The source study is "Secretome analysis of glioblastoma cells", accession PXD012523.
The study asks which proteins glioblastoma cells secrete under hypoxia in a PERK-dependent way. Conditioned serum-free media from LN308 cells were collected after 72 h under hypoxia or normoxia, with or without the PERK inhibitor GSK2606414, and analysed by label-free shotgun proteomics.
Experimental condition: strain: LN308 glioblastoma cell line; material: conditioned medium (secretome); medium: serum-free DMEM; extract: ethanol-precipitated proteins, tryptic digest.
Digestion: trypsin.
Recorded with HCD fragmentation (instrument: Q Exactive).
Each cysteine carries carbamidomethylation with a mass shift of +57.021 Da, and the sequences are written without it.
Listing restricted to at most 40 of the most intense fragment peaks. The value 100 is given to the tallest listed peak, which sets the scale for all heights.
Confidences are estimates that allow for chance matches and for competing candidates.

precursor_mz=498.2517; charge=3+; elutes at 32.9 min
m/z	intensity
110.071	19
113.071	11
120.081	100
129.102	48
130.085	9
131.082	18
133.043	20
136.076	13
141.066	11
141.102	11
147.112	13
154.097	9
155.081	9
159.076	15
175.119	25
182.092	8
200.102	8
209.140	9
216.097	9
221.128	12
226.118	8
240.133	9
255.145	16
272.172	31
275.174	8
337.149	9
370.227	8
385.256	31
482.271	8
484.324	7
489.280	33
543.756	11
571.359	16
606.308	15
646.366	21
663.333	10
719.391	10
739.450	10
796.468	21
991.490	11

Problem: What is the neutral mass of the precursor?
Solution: The neutral mass is 1491.733 Da, from (m/z − 1.00728) × 3.

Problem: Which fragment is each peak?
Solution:
175.119  y(1) +R
272.172  y(2) +P
385.256  y(3) +L
646.366  y(5) +FN
991.490  y(8) +DET
159.076  b(2) +GT
255.145  y(2)-NH3
482.271  y(4)-NH3
141.066  b(2)-H2O
131.082  a(2)
216.097  int. SQ
120.081  F immonium

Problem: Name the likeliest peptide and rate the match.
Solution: GTSQKDETFNLPR
Confidence: almost certain
Runners-up: none found

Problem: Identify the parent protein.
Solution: Guanylate-binding protein 1 (GBP1, P32455), residues 211 to 223.

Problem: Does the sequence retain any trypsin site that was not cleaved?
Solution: 1 found, after K5.